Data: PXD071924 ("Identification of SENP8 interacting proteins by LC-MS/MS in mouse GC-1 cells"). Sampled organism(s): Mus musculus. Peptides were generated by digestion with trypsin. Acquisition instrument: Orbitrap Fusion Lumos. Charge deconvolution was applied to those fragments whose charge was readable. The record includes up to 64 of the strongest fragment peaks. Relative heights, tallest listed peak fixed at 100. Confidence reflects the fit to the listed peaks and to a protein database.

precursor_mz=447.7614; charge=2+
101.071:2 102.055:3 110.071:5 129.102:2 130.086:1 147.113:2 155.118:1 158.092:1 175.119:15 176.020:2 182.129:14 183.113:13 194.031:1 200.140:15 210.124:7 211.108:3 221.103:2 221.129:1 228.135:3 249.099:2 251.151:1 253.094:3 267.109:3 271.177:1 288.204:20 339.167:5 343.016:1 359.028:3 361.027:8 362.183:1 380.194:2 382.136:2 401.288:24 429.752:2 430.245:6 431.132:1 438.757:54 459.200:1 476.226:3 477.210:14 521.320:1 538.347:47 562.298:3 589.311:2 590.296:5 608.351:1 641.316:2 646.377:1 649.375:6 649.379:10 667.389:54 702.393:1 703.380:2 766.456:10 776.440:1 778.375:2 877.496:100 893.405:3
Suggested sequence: QVEHILR 99%
Theoretical neutral mass: 893.5083 Da | Precursor error: -0.1 ppm | Explained intensity: 63% | Cleavages seen: 6 of 6 | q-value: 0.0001 | Protein match: Thymidylate synthase (Tyms, P07607) | Residues: 30-36 | Organism: Mus musculus | Residues whose order the peaks leave open: none
Fragment matches: y1 = 175.119, y2 = 288.204, y3 = 401.288, y4 = 538.347, y5 = 667.389, y6 = 766.456, b2 = 228.135, y1-NH3 = 158.092, y2-NH3 = 271.177, y4-NH3 = 521.320, y5-H2O = 649.379, b2-H2O = 210.124, b2-NH3 = 211.108, b3-H2O = 339.167, b4-H2O = 476.226, b4-NH3 = 477.210, b5-H2O = 589.311, b5-NH3 = 590.296, b6-H2O = 702.393, b6-NH3 = 703.380, a1 = 101.071, a2 = 200.140, p-H2O 2+ = 438.757, int EH-H2O = 249.099, int HI = 251.151, int EH = 267.109, int EHI-H2O = 362.183, int EHI = 380.194, imm E = 102.055, imm H = 110.071